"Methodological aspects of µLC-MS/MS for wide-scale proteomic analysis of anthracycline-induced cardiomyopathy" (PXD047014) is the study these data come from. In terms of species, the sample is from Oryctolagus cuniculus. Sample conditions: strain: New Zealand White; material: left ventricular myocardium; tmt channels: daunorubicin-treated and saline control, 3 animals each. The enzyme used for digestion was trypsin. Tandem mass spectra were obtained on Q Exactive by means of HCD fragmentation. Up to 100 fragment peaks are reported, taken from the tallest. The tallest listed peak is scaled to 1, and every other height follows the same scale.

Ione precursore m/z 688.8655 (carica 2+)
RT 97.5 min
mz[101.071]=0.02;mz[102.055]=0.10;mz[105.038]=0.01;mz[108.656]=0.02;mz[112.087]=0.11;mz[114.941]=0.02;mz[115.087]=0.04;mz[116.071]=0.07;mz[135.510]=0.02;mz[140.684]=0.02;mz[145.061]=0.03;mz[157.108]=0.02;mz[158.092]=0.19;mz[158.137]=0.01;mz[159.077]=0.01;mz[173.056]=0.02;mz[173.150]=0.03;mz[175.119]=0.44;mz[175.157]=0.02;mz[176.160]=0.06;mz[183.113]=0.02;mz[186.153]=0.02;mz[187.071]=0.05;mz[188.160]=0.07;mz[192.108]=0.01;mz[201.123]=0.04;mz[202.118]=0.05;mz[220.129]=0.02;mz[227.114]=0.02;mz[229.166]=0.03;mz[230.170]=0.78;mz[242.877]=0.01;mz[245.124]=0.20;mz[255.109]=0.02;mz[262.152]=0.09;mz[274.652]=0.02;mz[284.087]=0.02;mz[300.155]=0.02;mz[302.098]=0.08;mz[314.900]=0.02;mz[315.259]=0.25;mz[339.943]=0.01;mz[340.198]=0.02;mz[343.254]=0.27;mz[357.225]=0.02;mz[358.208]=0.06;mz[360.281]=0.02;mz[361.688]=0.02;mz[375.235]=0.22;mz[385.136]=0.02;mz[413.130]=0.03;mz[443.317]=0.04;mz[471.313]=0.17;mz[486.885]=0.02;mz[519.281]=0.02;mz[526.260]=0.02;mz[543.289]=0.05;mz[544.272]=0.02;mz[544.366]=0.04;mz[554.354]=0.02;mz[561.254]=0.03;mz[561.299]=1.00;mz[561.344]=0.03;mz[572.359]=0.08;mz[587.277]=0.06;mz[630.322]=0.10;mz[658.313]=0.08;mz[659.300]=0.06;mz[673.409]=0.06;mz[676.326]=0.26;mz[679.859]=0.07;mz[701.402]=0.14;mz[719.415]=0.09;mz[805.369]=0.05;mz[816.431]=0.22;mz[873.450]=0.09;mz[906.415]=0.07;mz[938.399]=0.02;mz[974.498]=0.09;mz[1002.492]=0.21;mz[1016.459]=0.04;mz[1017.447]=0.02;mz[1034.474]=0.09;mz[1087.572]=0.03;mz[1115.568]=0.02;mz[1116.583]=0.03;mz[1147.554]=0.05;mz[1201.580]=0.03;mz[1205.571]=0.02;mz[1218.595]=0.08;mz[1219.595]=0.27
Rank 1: (tmt)-LQTEN(deam)GELSR, 99%
Precursor error: +1.3 ppm
Intensity explained: 79%
Measured neutral mass: 1375.716 Da
Fragment ions: 561.30 is y5 | 230.17 is tag ion | 175.12 is y1 | 343.25 is b1 | 676.33 is y6 | 315.26 is a1 | 816.43 is b5 | 375.24 is y3 | 1002.49 is b7 | 245.12 is y2-NH3 | 158.09 is y1-NH3 | 471.31 is b2 | 701.40 is b4 | 112.09 is imm(R-NH3) | 102.06 is imm(E) | 262.15 is y2 | 1034.47 is y9 | 873.45 is b6 | 974.50 is a7 | 572.36 is b3 | 302.10 is int(EN(deam)G) | 658.31 is y6-H2O | 679.86 is precursor-H2O²⁺ | 906.42 is y8 | 673.41 is a4 | 659.30 is y6-NH3 | 358.21 is y3-NH3 | 543.29 is y5-H2O | 805.37 is y7 | 187.07 is int(GE) | 201.12 is int(LS) | 443.32 is a2 | 544.37 is a3 | 1016.46 is y9-H2O | 145.06 is int(N(deam)G-CO) | 1115.57 is b8 | 1017.45 is y9-NH3 | 183.11 is int(LS-H2O) | 300.16 is int(GEL) | 284.09 is int(EN(deam)G-H2O) | 173.06 is int(N(deam)G) | 544.27 is y5-NH3 | 157.11 is y1-H2O | 554.35 is b3-H2O | 357.23 is y3-H2O | 101.07 is imm(Q) | 159.08 is int(GE-CO)